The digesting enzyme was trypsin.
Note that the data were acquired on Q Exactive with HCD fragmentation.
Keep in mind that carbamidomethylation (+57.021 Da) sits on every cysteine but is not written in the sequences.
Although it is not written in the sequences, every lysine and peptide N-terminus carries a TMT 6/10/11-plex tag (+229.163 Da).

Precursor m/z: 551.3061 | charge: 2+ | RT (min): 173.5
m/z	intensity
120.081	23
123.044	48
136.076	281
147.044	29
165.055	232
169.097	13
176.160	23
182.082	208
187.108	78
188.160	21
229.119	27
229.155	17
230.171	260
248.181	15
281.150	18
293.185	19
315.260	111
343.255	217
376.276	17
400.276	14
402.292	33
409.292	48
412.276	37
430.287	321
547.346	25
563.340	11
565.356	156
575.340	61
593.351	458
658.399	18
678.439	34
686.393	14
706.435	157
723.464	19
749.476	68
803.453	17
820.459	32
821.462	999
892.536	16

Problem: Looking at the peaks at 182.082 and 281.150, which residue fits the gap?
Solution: Delta = 99.068; match: valine (V) (residue mass 99.068).

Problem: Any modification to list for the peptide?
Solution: No modification to report.

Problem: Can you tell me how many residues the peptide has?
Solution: Residues: 7.

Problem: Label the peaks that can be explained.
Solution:
y1+: 182.082
y2+: 281.150
b1+: 343.255
b2+: 430.287
b3+: 593.351
b4+: 706.435
b5+: 821.462
b2-H2O+: 412.276
b3-H2O+: 575.340
b5-H2O+: 803.453
a1+: 315.260
a2+: 402.292
a3+: 565.356
a4+: 678.439
int. LD: 229.119
Imm-Y: 136.076
tag ion: 230.171

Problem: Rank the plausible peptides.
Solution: LSYLDVY
Probability correct: 99%
Alternatives: none

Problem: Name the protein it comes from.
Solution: Aldo-keto reductase family 1 member B10 (AKR1B10, O60218), residues 102 to 108 (other genes whose proteins hold it: 1).